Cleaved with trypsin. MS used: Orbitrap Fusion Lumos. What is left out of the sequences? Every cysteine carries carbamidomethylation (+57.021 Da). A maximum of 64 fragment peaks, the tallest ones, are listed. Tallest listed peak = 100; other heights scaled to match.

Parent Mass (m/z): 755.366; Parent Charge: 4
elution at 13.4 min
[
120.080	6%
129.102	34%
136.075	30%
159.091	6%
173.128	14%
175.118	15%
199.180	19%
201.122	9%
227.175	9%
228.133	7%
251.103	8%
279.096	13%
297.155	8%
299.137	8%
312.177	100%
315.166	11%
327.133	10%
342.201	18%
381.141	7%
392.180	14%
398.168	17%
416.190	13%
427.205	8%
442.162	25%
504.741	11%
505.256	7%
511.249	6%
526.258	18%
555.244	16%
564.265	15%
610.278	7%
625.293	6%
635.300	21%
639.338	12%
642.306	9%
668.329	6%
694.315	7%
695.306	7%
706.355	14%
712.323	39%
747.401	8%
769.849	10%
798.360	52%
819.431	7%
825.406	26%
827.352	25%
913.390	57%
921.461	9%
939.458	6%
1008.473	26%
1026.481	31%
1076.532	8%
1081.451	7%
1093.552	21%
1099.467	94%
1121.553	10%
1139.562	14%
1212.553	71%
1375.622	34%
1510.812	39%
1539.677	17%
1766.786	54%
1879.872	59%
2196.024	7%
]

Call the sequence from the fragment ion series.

For precursor m/z 755.366 and charge 4+: neutral mass 3017.435 Da.

y series read C-terminus first; origin at water plus a proton (19.018):
y1 175.118: +156.100 = R
y2 312.177: +137.059 = H
y3 427.205: +115.028 = D
y4 564.265: +137.060 = H
y5 635.300: +71.035 = A
y6 798.360: +163.060 = Y
y7 913.390: +115.030 = D
y8 1099.467: +186.077 = W
y9 1212.553: +113.086 = L/I
y10 1375.622: +163.069 = Y
y 1766.786: +391.164 = a gap, left open
y 1879.872: +113.086 = L/I
The whole peptide (MH+) lies 1138.57 above the last y ion, matching a gap, left open

Here is the b series, read from the N-terminus and starting from a proton (1.007):
b 315.166: +314.159 = a gap, perhaps K + W
b 526.258: +211.092 = a gap, perhaps N + P
b 712.323: +186.065 = a gap, perhaps W, or A + D, or E + G
b 825.406: +113.083 = L/I
b 939.458: +114.052 = N
b 1026.481: +87.023 = S
b 1139.562: +113.081 = L/I

That gives [gap 314.159][gap 211.092][gap 186.065]LNSLL[gap 391.164]YLWDYAHDHR; these steps do not settle the rest. L stands for leucine or isoleucine, which have the same mass.

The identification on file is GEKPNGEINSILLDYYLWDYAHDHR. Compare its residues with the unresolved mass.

GEK weighs 314.159, for the gap of 314.159.
PN weighs 211.096, for the gap of 211.092.
GE weighs 186.064, for the gap of 186.065.
LDY weighs 391.174, for the gap of 391.164.
The peptide's calculated mass is 3017.431 Da.

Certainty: 99%
Explained peaks: y(2) = 312.177, y(8) = 1099.467, y(9) = 1212.553, y(14) = 1879.872, y(7) = 913.390, y(13) = 1766.786, y(6) = 798.360, b(7) = 712.323, y(10) = 1375.622, b(10) = 1026.481, immonium Y = 136.075, b(8) = 825.406, b(10)-H2O = 1008.473, y(12)^2 = 827.352, internal DYY = 442.162, y(5) = 635.300, internal IL-CO = 199.180, b(5) = 526.258, internal LLD = 342.201, internal PNGE = 398.168, internal LDYY = 555.244, y(1) = 175.118, y(4) = 564.265, internal LDY = 392.180, b(11) = 1139.562, internal SI-CO = 173.128, internal DY = 279.096, b(10)-H2O^2 = 504.741, b(3) = 315.166, y(11)^2 = 769.849, b(11)-H2O = 1121.553, internal YY = 327.133, internal SI = 201.122, internal IL = 227.175, internal DY-CO = 251.103, y(3) = 427.205, internal YY-CO = 299.137, b(3)-H2O = 297.155, y(8)-H2O = 1081.451, internal IN = 228.133, b(7)-H2O = 694.315, b(7)-NH3 = 695.306, internal PNGEIN = 625.293, b(9) = 939.458, internal PNGEI = 511.249, immonium W = 159.091